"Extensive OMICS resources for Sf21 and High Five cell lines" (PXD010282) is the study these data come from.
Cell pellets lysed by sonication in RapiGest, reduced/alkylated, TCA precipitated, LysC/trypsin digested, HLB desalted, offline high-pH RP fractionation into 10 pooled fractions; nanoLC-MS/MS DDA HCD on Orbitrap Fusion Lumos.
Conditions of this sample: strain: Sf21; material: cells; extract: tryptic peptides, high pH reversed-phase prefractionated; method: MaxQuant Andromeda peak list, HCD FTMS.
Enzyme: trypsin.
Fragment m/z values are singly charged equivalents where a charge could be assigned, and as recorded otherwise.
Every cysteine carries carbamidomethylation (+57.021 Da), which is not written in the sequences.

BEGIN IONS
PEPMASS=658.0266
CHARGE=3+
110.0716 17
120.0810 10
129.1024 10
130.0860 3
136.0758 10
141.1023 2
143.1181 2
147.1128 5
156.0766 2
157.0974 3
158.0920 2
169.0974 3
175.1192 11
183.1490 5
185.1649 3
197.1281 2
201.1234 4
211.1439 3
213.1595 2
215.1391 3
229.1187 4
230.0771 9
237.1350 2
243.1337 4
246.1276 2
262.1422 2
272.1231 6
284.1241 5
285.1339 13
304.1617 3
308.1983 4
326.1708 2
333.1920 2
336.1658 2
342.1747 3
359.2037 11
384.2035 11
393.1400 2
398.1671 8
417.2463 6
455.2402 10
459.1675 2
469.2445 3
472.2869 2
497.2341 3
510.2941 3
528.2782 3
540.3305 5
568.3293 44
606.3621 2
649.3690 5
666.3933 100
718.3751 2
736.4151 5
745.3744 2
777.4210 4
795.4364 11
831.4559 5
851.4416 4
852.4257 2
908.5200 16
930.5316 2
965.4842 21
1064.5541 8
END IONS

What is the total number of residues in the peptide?
Residues: 18.

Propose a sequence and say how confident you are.
FHVALPADNVLEPPLPSR
Chance of being right: 99%

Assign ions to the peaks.
| m/z | ion |
|---|---|
| 666.3933 | y6 |
| 568.3293 | b5 |
| 965.4842 | b9 |
| 110.0716 | Imm-H |
| 908.5200 | y8 |
| 285.1339 | b2 |
| 359.2037 | y3 |
| 795.4364 | y7 |
| 175.1192 | y1 |
| 384.2035 | b3 |
| 455.2402 | b4 |
| 120.0810 | Imm-F |
| 230.0771 | internal DN |
| 1064.5541 | b10 |
| 398.1671 | internal PADN |
| 284.1241 | internal PAD |
| 540.3305 | a5 |
| 649.3690 | y6-NH3 |
| 183.1490 | internal LP-CO |
| 736.4151 | b7 |
| 243.1337 | internal LE |
| 851.4416 | b8 |
| 777.4210 | y7-H2O |
| 308.1983 | internal PPL |
| 215.1391 | internal LE-CO |
| 342.1747 | y3-NH3 |
| 497.2341 | internal PADNV |
| 169.0974 | internal PA |
| 185.1649 | internal VL-CO |
| 211.1439 | internal LP |
| 213.1595 | internal VL |
| 237.1350 | internal HV |
| 333.1920 | b6++ |
| 472.2869 | y4 |
| 158.0920 | y1-NH3 |
| 141.1023 | internal PA-CO |

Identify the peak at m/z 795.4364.
Ion y7 is the peak at m/z 795.4364: the last 7 residues (EPPLPSR), charge 1+.

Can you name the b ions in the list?
b2, b3, b4, b5, b6, b7, b8, b9 and b10.